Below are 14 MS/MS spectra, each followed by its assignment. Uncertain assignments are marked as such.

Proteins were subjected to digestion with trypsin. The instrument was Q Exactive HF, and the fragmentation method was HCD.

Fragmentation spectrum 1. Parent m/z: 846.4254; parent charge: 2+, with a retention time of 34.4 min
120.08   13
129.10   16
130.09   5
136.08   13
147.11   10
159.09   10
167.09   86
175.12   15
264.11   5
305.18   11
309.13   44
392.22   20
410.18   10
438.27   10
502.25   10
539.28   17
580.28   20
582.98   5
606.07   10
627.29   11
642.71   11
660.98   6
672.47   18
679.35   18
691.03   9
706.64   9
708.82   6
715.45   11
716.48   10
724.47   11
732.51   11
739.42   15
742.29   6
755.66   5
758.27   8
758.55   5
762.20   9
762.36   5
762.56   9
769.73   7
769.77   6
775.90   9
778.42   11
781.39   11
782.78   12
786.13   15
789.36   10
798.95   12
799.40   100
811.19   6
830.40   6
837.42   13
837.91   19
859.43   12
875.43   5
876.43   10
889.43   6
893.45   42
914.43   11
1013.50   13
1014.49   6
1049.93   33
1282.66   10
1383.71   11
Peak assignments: [(147.11, "y1+"), (305.18, "y3+"), (392.22, "y4+"), (539.28, "y5+"), (799.40, "y7+"), (914.43, "y8+"), (1013.50, "y9+"), (1282.66, "y12+"), (1383.71, "y13+"), (309.13, "b2+"), (410.18, "b3+"), (580.28, "b5+"), (679.35, "b6+"), (778.42, "b7+"), (893.45, "b8+"), (129.10, "y1-H2O+"), (130.09, "y1-NH3+"), (781.39, "y7-H2O+"), (875.43, "b8-H2O+"), (876.43, "b8-NH3+"), (167.09, "a1+"), (837.42, "prec-H2O++"), (837.91, "prec-NH3++"), (120.08, "imm F"), (136.08, "imm Y")]
Peptide call: H[Carbamidomethyl]NTGLVVDPYFSGTK, 35%; or [Carbamidomethyl]-HNTGLVVDPYFSGTK, 35%
Measured neutral mass: 1690.836 Da

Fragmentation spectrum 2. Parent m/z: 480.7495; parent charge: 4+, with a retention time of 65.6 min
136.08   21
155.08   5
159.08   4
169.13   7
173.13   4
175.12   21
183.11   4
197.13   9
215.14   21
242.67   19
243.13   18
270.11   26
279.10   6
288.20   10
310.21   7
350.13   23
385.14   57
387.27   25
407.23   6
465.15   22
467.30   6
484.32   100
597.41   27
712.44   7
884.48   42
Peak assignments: [(288.20, "y2+"), (387.27, "y3+"), (484.32, "y4+"), (242.67, "y4++"), (597.41, "y5+"), (712.44, "y6+"), (884.48, "y8+"), (243.13, "b2+"), (467.30, "y4-NH3+"), (215.14, "a2+"), (155.08, "int. PG"), (159.08, "int. SA"), (169.13, "int. PV-CO"), (197.13, "int. PV"), (270.11, "int. PGD"), (279.10, "int. YD"), (310.21, "int. LPV"), (385.14, "int. PGDD"), (136.08, "imm Y")]
Peptide call: ELLSAYDFPGDDLPVVR[Methyl], 25%
Measured neutral mass: 1918.969 Da

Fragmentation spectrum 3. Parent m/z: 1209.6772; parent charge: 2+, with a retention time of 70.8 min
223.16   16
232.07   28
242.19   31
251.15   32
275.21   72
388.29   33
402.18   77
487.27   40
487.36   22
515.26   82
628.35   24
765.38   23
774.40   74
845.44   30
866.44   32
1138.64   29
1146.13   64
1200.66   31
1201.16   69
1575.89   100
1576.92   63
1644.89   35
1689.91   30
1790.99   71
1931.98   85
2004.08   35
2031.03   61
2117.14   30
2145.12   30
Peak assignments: [(275.21, "y2+"), (388.29, "y3+"), (487.36, "y4+"), (1575.89, "y15+"), (1790.99, "y17+"), (232.07, "b2+"), (402.18, "b4+"), (515.26, "b5+"), (628.35, "b6+"), (1931.98, "b19+"), (2031.03, "b20+"), (1200.66, "prec-H2O++"), (1201.16, "prec-NH3++"), (242.19, "int. LK")]
Peptide call: AC[Carbamidomethyl]IGIITNPVNTTVAIAAEVLKK + a sodium ion in place of a proton (+21.982 Da) (site open), 40%
Measured neutral mass: 2417.340 Da

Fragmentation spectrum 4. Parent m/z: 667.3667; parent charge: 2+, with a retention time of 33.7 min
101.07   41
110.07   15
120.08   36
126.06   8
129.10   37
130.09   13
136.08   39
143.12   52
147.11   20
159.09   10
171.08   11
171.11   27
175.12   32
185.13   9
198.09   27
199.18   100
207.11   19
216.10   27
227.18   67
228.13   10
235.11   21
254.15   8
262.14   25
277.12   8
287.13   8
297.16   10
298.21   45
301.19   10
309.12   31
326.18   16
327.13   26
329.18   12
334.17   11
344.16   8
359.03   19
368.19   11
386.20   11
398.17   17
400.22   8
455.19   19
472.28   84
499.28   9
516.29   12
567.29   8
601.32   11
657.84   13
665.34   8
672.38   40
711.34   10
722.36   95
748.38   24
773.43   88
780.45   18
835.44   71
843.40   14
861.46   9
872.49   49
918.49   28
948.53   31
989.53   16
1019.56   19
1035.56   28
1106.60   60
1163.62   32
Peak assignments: [(147.11, "y1+"), (262.14, "y2+"), (472.28, "y4+"), (601.32, "y5+"), (748.38, "y6+"), (918.49, "y8+"), (989.53, "y9+"), (216.10, "b2+"), (861.46, "b8+"), (129.10, "y1-H2O+"), (130.09, "y1-NH3+"), (198.09, "b2-H2O+"), (101.07, "a1+"), (120.08, "imm F")]
Peptide call: QSKAGIFEPLDK with an M+1 precursor, 99%
Modifications: none
Calculated monoisotopic mass: 1331.7085 Da
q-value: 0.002
Measured neutral mass: 1332.719 Da (M+1 peak)

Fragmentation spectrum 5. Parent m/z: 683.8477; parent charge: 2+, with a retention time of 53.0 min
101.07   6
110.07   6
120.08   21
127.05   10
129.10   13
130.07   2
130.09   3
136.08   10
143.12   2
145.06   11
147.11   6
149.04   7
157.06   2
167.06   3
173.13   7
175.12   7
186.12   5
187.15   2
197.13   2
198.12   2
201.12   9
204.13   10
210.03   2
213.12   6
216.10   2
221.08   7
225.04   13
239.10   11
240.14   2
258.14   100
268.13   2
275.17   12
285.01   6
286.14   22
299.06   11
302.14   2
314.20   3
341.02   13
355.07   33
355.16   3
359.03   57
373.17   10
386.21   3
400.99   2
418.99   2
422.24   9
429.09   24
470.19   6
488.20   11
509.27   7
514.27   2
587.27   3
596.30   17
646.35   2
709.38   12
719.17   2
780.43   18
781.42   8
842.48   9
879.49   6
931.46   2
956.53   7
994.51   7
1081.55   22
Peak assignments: [(147.11, "y1+"), (204.13, "y2+"), (275.17, "y3+"), (422.24, "y4+"), (509.27, "y5+"), (596.30, "y6+"), (709.38, "y7+"), (780.43, "y8+"), (879.49, "y9+"), (994.51, "y10+"), (1081.55, "y11+"), (286.14, "b2+"), (373.17, "b3+"), (488.20, "b4+"), (587.27, "b5+"), (129.10, "y1-H2O+"), (130.09, "y1-NH3+"), (186.12, "y2-H2O+"), (268.13, "b2-H2O+"), (355.16, "b3-H2O+"), (470.19, "b4-H2O+"), (145.06, "a1+"), (258.14, "a2+"), (173.13, "int. LS-CO"), (201.12, "int. LS"), (302.14, "int. SDV"), (120.08, "imm F")]
Peptide call: [Carbamidomethyl]-DLSDVALSSFAGK, 50%; or D[Carbamidomethyl]LSDVALSSFAGK, 20%
Measured neutral mass: 1365.681 Da

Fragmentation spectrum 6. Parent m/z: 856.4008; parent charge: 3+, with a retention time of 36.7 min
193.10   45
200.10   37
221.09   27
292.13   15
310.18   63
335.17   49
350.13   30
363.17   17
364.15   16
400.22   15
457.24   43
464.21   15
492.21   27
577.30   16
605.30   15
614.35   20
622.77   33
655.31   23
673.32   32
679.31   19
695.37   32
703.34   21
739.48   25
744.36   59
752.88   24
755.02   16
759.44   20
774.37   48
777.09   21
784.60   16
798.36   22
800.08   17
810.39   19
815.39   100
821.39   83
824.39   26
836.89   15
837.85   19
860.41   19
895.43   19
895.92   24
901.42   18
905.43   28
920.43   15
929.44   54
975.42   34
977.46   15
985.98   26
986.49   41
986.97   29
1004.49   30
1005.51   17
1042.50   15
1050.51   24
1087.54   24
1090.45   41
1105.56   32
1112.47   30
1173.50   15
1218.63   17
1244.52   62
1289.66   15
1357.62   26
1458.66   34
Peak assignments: none made
Peptide call: unassigned
Measured neutral mass: 2566.181 Da

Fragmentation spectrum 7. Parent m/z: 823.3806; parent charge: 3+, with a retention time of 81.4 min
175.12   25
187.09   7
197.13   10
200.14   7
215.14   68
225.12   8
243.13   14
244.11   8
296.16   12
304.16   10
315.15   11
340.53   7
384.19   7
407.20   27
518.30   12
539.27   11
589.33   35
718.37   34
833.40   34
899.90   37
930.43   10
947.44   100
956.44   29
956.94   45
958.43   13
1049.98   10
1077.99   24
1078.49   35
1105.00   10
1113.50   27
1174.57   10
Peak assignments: [(175.12, "y1+"), (304.16, "y2+"), (518.30, "y4+"), (589.33, "y5+"), (718.37, "y6+"), (833.40, "y7+"), (947.44, "y8+"), (1174.57, "y10+"), (899.90, "y15++"), (956.44, "y16++"), (1077.99, "y18++"), (1113.50, "y19++"), (243.13, "b2+"), (930.43, "y8-NH3+"), (1105.00, "y19-NH3++"), (225.12, "b2-H2O+"), (296.16, "b3-H2O+"), (539.27, "b5-H2O+"), (215.14, "a2+"), (244.11, "int. GW"), (315.15, "int. AGW"), (956.94, "y16++ isotope"), (1078.49, "y18++ isotope")]
Peptide call: ELAGWIC[Carbamidomethyl]DVLDNINDEATIER, carrying a sodium ion in place of a proton (+21.982 Da) at an undetermined site, 90%
Measured neutral mass: 2467.120 Da

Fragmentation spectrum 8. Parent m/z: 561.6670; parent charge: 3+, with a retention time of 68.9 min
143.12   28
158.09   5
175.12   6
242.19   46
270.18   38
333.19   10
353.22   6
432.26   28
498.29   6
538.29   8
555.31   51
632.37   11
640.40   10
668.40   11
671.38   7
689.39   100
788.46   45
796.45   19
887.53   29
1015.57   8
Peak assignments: [(175.12, "y1+"), (333.19, "y3+"), (432.26, "y4+"), (632.37, "y6+"), (689.39, "y7+"), (788.46, "y8+"), (887.53, "y9+"), (270.18, "b2+"), (498.29, "b4+"), (555.31, "b5+"), (668.40, "b6+"), (796.45, "b7+"), (158.09, "y1-NH3+"), (671.38, "y7-H2O+"), (143.12, "a1+"), (242.19, "a2+"), (640.40, "a6+")]
Peptide call: [Carbamidomethyl]-LVLDGIQVVGSLVGTR, 70%
Measured neutral mass: 1681.979 Da

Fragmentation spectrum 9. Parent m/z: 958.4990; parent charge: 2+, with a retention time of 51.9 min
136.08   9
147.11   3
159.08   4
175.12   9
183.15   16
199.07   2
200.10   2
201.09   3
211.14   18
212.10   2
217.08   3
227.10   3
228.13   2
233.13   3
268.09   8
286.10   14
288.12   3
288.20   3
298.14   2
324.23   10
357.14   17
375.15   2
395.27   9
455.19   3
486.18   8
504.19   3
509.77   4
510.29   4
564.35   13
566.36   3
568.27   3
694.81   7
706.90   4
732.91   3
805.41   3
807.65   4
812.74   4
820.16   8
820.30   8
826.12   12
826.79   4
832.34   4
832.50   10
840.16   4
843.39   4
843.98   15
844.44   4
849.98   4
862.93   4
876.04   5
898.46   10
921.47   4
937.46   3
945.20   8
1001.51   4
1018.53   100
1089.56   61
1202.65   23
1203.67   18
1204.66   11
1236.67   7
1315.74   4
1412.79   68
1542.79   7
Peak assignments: none made
Peptide call: unidentified
Measured neutral mass: 1914.983 Da

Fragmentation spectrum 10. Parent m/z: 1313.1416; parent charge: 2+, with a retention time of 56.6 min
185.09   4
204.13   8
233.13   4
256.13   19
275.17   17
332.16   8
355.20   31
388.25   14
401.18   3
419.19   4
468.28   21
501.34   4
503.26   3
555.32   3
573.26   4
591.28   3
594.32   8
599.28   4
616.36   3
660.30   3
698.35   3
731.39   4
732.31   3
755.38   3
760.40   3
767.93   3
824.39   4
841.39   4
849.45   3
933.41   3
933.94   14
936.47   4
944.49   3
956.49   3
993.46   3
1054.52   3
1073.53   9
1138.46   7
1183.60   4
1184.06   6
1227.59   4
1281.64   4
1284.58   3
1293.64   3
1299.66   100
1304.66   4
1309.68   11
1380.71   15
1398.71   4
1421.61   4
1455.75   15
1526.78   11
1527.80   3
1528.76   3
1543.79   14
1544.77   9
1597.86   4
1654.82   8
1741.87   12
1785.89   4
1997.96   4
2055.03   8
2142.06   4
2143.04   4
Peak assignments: none made
Peptide call: unknown
Measured neutral mass: 2624.269 Da

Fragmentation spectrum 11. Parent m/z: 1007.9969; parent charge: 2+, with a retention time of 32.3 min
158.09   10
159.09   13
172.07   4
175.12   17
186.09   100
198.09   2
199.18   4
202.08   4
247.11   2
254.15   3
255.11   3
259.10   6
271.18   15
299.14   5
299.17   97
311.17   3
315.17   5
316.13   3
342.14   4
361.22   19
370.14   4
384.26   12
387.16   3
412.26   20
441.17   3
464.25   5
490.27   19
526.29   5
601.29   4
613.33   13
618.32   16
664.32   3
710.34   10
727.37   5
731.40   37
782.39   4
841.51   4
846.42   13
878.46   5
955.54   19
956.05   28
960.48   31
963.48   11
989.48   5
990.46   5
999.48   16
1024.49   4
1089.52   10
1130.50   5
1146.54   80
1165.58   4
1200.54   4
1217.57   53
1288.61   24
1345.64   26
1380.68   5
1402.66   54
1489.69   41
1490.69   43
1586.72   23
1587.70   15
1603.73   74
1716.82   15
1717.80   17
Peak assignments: [(175.12, "y1+"), (361.22, "y3+"), (490.27, "y4+"), (618.32, "y5+"), (731.40, "y6+"), (846.42, "y7+"), (960.48, "y8+"), (1089.52, "y9+"), (1146.54, "y10+"), (1217.57, "y11+"), (1288.61, "y12+"), (1345.64, "y13+"), (1402.66, "y14+"), (1489.69, "y15+"), (1603.73, "y16+"), (1716.82, "y17+"), (186.09, "b2+"), (299.17, "b3+"), (412.26, "b4+"), (526.29, "b5+"), (613.33, "b6+"), (727.37, "b8+"), (601.29, "y5-NH3+"), (1200.54, "y11-NH3+"), (664.32, "y13-H2O++"), (1586.72, "y16-NH3+"), (710.34, "b8-NH3+"), (158.09, "a2+"), (271.18, "a3+"), (384.26, "a4+"), (999.48, "prec-NH3++"), (202.08, "int. NS"), (259.10, "int. NSG"), (315.17, "int. INS"), (316.13, "int. NSGG"), (1490.69, "y15+ isotope")]
Peptide call: [Carbamidomethyl]-AGLINSGGAAGENDLQESVR, 75%
Measured neutral mass: 2013.979 Da

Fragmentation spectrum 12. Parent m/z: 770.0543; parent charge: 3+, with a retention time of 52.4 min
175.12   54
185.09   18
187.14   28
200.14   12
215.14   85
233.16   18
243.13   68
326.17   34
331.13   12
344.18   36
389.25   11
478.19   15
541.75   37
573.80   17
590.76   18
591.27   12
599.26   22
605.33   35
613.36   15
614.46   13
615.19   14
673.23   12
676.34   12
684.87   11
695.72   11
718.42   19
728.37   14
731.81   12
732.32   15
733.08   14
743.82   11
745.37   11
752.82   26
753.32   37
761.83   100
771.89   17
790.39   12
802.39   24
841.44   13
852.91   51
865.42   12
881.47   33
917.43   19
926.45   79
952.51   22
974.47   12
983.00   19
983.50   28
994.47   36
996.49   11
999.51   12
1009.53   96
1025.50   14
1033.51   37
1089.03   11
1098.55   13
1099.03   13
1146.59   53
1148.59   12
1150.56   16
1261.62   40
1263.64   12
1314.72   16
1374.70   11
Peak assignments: [(175.12, "y1+"), (605.33, "y5+"), (881.47, "y7+"), (952.51, "y8+"), (1009.53, "y9+"), (1146.59, "y10+"), (573.80, "y10++"), (1261.62, "y11+"), (1374.70, "y12+"), (745.37, "y13++"), (802.39, "y14++"), (852.91, "y15++"), (926.45, "y16++"), (983.00, "y17++"), (1033.51, "y18++"), (243.13, "b2+"), (344.18, "b3+"), (974.47, "y17-NH3++"), (1089.03, "y19-H2O++"), (326.17, "b3-H2O+"), (917.43, "b8-NH3+"), (215.14, "a2+"), (331.13, "int. TND"), (478.19, "int. FTND"), (983.50, "y17++ isotope")]
Peptide call: IETLFTNDLDHGAYISE[Methyl]TVR, 65%
Measured neutral mass: 2307.141 Da

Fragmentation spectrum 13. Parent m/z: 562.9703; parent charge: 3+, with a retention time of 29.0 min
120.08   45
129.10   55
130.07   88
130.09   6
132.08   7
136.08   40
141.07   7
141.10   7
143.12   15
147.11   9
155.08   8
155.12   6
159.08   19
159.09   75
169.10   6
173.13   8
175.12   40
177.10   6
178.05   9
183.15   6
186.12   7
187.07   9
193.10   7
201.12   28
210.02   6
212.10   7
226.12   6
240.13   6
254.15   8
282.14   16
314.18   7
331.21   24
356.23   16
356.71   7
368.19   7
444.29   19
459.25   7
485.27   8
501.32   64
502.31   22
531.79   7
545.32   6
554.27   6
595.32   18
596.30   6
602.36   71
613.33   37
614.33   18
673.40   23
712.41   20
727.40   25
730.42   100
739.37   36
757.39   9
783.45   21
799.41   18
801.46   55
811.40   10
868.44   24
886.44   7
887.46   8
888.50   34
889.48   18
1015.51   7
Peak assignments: none made
Peptide call: no reliable match
Measured neutral mass: 1685.889 Da

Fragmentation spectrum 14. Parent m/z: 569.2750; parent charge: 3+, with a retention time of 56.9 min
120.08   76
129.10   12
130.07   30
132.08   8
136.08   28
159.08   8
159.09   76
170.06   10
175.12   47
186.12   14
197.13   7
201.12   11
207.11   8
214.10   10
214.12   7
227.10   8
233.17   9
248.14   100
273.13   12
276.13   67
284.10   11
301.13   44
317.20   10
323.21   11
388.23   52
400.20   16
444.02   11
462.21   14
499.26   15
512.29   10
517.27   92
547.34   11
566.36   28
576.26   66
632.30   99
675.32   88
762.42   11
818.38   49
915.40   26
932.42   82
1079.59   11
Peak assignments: [(175.12, "y1+"), (317.20, "y3+"), (388.23, "y4+"), (517.27, "y5+"), (632.30, "y6+"), (818.38, "y7+"), (932.42, "y8+"), (276.13, "b2+"), (462.21, "b3+"), (576.26, "b4+"), (675.32, "b5+"), (499.26, "y5-H2O+"), (915.40, "y8-NH3+"), (248.14, "a2+"), (186.12, "int. NV-CO"), (214.12, "int. NV"), (273.13, "int. WN-CO"), (301.13, "int. WN"), (400.20, "int. WNV"), (120.08, "imm F"), (159.09, "imm W")]
Peptide call: [Carbamidomethyl]-AFWNVVNWDEAAAR, 75%
Measured neutral mass: 1704.803 Da